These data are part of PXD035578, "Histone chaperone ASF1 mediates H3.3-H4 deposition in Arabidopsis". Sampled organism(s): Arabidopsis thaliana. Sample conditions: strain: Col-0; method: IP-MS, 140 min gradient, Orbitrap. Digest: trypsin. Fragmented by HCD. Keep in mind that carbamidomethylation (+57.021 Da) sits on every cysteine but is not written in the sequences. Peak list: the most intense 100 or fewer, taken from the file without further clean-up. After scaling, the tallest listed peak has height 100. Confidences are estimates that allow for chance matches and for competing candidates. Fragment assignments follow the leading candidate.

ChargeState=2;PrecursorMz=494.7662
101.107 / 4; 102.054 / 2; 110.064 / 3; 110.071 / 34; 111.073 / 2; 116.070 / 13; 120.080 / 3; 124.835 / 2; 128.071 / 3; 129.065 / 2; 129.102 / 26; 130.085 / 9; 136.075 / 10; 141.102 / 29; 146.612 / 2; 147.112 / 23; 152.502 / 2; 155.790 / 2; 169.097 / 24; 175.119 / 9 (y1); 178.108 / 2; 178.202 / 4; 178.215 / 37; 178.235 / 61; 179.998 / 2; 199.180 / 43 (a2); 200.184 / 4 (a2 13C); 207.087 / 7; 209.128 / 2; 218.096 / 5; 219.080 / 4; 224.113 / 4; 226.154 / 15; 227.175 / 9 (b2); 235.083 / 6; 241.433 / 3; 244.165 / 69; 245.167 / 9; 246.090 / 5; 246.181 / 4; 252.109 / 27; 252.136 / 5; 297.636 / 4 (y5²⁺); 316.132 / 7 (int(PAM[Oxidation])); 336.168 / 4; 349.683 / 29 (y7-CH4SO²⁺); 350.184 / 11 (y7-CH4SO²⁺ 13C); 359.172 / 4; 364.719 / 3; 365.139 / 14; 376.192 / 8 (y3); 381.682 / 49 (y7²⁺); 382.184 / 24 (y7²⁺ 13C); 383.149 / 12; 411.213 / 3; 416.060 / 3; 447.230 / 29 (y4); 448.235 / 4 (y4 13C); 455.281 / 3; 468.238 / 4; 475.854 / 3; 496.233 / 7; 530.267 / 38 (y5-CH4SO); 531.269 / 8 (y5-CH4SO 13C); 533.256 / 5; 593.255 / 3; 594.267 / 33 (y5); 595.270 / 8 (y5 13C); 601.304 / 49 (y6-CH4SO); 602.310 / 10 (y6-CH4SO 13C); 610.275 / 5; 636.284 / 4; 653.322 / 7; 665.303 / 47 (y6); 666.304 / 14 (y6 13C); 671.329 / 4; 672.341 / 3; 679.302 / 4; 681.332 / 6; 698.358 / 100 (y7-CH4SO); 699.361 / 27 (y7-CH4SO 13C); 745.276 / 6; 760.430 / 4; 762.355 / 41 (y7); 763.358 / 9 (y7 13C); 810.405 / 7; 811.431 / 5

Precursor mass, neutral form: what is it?
Result 987.518 Da; calc: (m/z − 1.00728) × 2.

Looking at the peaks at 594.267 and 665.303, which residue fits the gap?
The separation is 71.036, consistent with alanine (A) at residue mass 71.037.

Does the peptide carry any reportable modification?
Yes, namely oxidation on M5.

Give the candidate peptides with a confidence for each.
ILPAM[Oxidation]ASNR (99%)

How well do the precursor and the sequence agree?
The computed m/z is 494.7659; the error is therefore +0.7 ppm.

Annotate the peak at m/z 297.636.
m/z: 297.636 | Ion: y5²⁺ | Description: the last 5 residues (MASNR), charge 2+

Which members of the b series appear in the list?
b2.

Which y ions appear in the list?
y1, y3, y4, y5, y6 and y7.